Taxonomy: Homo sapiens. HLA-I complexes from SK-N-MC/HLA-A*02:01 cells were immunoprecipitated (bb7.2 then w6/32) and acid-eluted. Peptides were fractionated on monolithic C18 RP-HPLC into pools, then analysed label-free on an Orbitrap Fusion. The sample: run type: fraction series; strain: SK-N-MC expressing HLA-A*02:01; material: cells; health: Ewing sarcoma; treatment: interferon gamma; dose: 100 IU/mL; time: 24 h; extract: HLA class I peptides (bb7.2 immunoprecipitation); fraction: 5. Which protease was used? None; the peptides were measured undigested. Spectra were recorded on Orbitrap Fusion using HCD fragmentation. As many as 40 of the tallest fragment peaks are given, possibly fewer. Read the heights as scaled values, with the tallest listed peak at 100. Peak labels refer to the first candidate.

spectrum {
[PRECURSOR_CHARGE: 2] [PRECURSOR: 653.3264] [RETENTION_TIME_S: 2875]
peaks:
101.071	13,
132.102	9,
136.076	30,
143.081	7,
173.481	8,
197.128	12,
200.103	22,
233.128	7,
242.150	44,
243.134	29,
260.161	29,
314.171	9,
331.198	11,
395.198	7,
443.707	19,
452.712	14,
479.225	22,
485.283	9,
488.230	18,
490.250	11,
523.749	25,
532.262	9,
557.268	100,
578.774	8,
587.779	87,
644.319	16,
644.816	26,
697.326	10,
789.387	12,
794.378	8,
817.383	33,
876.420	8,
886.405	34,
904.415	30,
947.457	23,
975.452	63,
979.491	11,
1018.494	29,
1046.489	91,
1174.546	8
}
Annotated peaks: y1 +L 132.102; y2 +Q 260.161; y3 +A 331.198; b5 557.268; b7 +PY 817.383; b8 +S 904.415; b8++ 452.712; b9 +A 975.452; b9++ 488.230; b10 +A 1046.489; b10++ 523.749; b11 +Q 1174.546; b11++ 587.779; y2-H2O 242.150; y2-NH3 243.134; y3-NH3 314.171; b8-H2O 886.405; b8-H2O++ 443.707; b9-H2O++ 479.225; b11-H2O++ 578.774; a7 789.387; a8 876.420; a9 947.457; a10 1018.494; precursor-H2O++ 644.319; precursor-NH3++ 644.816; internal AA 143.081; internal AQ 200.103; Q immonium 101.071; Y immonium 136.076
Call: SPRTDPYSAAQL
P(correct): 0.99
Competing matches: none found
Precursor error: +1.7 ppm | Bonds covered: 6 of 11 | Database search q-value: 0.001 | Source protein: Zinc finger protein ZIC 2 (ZIC2, O95409) | Protein positions: 199-210 | Organism: Homo sapiens | Order taken from the database: S1-D5, P6-Y7